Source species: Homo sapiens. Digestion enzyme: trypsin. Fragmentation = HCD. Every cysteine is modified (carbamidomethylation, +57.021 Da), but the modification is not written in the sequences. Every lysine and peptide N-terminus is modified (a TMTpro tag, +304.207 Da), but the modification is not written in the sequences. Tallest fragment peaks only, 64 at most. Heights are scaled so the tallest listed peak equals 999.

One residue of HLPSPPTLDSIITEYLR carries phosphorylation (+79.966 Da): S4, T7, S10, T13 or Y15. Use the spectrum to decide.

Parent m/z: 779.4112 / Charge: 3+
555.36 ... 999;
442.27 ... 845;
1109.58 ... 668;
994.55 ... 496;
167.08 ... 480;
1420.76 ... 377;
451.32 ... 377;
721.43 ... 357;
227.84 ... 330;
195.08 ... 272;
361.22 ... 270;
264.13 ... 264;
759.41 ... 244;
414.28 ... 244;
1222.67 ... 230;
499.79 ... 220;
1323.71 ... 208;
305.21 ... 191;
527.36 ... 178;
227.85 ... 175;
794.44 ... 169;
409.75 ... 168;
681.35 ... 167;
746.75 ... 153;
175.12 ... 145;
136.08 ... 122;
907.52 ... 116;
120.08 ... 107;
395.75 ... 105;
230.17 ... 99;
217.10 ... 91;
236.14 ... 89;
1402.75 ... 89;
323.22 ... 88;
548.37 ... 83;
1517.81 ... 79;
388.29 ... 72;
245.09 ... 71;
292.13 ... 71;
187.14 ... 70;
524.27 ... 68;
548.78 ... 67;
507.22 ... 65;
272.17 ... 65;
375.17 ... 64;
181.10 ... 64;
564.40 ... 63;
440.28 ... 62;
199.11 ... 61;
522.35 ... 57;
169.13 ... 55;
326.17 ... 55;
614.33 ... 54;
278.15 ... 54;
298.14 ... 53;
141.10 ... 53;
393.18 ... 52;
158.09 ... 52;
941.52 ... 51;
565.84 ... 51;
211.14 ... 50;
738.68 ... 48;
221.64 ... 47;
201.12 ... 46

Take y(13)(2+) at 759.41, y(11) at 1323.71 and y(12) at 1420.76: this evidence fits S4 and not T7. The signal assigned to y(8) at 994.55, y(9) at 1109.58 and y(12) at 1420.76 is compatible with S4 and not with S10. Ion(s) y(8) at 994.55, y(9) at 1109.58 and y(12) at 1420.76: match for S4, no match for T13. S4 is the site: HLPS[Phospho]PPTLDSIITEYLR.

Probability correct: 99%
Fragment annotation:
136.08	imm(Y)
158.09	y(1)-NH3
175.12	y(1)
181.10	PT-H2O internal
199.11	PT internal
201.12	SI internal
211.14	LP internal
221.64	b(1)(2+)
305.21	whole tag
361.22	b(4)-H3PO4(2+)
409.75	b(5)-H3PO4(2+)
414.28	a(1)
442.27	b(1)
524.27	PPTLD internal
527.36	a(2)
548.78	b(7)-H2O(2+)
555.36	b(2)
614.33	b(8)(2+)
681.35	y(5)
721.43	b(4)-H3PO4
746.75	parent-H3PO4(3+)
759.41	y(13)(2+)
794.44	y(6)
907.52	y(7)
994.55	y(8)
1109.58	y(9)
1222.67	y(10)
1323.71	y(11)
1402.75	y(12)-H2O
1420.76	y(12)
1517.81	y(13)